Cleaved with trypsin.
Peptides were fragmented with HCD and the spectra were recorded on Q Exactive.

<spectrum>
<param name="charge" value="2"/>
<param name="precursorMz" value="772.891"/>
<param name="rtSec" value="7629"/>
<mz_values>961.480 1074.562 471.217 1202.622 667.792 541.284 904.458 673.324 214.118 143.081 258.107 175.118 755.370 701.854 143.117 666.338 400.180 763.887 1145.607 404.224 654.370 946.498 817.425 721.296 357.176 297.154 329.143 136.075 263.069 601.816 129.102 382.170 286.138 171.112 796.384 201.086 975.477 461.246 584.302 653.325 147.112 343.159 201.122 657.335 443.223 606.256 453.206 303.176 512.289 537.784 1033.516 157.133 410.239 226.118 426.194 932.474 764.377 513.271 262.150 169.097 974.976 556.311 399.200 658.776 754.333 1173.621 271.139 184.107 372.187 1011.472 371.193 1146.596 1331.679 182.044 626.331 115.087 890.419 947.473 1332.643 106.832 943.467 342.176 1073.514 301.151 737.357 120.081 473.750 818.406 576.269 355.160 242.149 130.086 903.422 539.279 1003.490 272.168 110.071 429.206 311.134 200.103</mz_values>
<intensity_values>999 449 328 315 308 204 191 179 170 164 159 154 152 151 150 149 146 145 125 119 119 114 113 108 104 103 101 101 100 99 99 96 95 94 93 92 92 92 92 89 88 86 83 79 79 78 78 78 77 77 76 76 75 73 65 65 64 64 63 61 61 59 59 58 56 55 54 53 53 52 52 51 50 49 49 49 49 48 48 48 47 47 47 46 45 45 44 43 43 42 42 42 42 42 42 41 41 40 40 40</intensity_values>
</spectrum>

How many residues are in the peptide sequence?
16 residues in total.

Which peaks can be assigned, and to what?
175.12	y1
303.18	y3
404.22	y4
541.28	y5
654.37	y6
817.43	y7
904.46	y8
961.48	y9
1074.56	y10
537.78	y10 2+
1145.61	y11
1202.62	y12
601.82	y12 2+
1331.68	y13
666.34	y13 2+
701.85	y14 2+
143.08	b2
214.12	b3
343.16	b4
400.18	b5
471.22	b6
584.30	b7
943.47	y9-H2O
657.34	y13-H2O 2+
382.17	b5-H2O
453.21	b6-H2O
115.09	a2
372.19	a5
443.22	a6
763.89	prec-H2O 2+
764.38	prec-NH3 2+
143.12	internal-IG-CO
171.11	internal-IG
201.09	internal-AE
242.15	internal-GAI
258.11	internal-AEG
329.14	internal-AAEG
371.19	internal-EGAI
110.07	imm H
136.08	imm Y

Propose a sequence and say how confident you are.
AAAEGAIGSYIHTGAR (confident, 99%)

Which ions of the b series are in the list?
b2, b3, b4, b5, b6 and b7.

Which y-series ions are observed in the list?
y1, y3, y4, y5, y6, y7, y8, y9, y10, y11, y12, y13 and y14.

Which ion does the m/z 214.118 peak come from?
mz=214.118; ion=b3; description=the first 3 residues (AAA), charge 1+